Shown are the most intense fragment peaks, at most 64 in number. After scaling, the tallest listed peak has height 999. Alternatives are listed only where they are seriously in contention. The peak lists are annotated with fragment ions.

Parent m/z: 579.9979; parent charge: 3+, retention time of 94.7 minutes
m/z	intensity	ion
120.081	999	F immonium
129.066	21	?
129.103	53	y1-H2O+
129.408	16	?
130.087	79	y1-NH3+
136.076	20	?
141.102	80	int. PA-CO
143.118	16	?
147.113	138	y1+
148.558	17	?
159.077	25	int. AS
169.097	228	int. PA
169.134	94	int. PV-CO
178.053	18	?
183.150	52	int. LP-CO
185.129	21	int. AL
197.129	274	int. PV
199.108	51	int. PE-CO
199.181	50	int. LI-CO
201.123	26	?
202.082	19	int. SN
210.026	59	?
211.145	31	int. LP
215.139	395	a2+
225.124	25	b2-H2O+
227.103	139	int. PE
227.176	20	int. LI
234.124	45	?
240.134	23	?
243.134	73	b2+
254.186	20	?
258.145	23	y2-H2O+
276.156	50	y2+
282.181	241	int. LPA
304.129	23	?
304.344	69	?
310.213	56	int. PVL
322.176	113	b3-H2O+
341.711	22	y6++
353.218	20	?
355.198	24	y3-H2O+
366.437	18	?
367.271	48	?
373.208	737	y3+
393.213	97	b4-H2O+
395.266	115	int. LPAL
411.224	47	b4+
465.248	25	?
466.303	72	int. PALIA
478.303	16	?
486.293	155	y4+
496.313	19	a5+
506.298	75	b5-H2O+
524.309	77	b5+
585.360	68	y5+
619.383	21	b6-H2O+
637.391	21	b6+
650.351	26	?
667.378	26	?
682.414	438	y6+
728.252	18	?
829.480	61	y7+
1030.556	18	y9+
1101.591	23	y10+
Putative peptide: ELPALIASNFPVLPEK
Estimated probability: 99%
Modified residues: none
Molecular formula: C82H132N18O23
Theoretical neutral mass: 1736.9713 Da
Precursor mass error: +0.3 ppm
Explained intensity: 91%
Backbone bonds with an ion: 12 of 15
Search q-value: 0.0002
Residues whose order the peaks leave open: E1-L2, P3-A4, S8-N9

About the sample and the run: The peptides come from proteins digested with trypsin. For these measurements the instrument was Q Exactive.